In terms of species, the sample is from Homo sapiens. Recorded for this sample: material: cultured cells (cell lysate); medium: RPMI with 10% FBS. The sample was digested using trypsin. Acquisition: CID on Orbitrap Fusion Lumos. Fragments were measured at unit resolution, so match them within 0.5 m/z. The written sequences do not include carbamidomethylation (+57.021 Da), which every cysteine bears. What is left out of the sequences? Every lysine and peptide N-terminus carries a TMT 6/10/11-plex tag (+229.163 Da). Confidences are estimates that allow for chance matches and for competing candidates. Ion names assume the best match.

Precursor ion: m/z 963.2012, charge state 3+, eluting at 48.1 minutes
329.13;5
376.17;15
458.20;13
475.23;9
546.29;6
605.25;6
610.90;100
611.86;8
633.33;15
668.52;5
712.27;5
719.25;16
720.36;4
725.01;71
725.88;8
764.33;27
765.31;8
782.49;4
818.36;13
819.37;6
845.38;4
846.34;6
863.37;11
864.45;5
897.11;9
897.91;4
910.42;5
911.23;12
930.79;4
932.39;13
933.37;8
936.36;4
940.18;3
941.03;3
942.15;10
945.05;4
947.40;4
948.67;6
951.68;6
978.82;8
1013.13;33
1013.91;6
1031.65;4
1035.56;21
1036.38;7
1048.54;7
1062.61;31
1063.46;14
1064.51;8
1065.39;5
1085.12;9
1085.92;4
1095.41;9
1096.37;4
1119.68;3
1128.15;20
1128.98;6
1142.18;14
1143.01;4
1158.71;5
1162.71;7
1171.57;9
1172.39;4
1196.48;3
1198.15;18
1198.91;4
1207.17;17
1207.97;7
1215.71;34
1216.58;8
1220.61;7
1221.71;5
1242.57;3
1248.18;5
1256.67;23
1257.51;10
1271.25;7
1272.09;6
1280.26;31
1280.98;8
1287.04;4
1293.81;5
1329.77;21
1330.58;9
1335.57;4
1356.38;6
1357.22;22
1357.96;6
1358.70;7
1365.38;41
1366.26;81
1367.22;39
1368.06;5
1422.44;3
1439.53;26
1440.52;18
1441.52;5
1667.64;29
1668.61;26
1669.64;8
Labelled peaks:
y1 +K: 376.17
y2 +V: 475.23
y3 +A: 546.29
y4 +S: 633.33
y5 +M: 764.33
y6 +V: 863.37
y7 +K: 1220.61
y7(2+): 610.90
y9(2+) +LD: 725.01
y10(2+) +D: 782.49
y12(2+) +TQ: 897.11
y14(2+) +NY: 1035.56
y15(2+) +V: 1085.12
y16(2+) +N: 1142.18
y17(2+) +F: 1215.71
y18(2+) +E: 1280.26
b1 +V: 329.13
b2 +E: 458.20
b3 +F: 605.25
b4 +N: 719.25
b5 +V: 818.36
b6 +N: 932.39
b7 +Y: 1095.41
b8 +T: 1196.48
b10 +QD: 1439.53
b12 +LD: 1667.64
b13(2+) +K: 1013.13
b14(2+) +V: 1062.61
b15(2+) +M: 1128.15
b16(2+) +S: 1171.57
b17(2+) +A: 1207.17
b18(2+) +V: 1256.67
y6-H2O: 845.38
b17-H2O(2+): 1198.15
y5 M+1: 765.31
b5 M+1: 819.37
y6 M+1: 864.45
b6 M+1: 933.37
b7 M+1: 1096.37
y7 M+1: 1221.71
b10 M+1: 1440.52
b12 M+1: 1668.61
Ranking:
1. VEFNVNYTQDLDKVMSAVK [confident, 99%]
Molecular formula: C121[13C]12H214N27[15N]3O38S | Precursor error: +1.7 ppm | Bond coverage: 17 of 18 | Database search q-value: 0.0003 | From protein: NIF3-like protein 1 (NIF3L1, Q9GZT8) | Residues: 169-187 | Species: Homo sapiens | Residues whose order the peaks leave open: L11-D12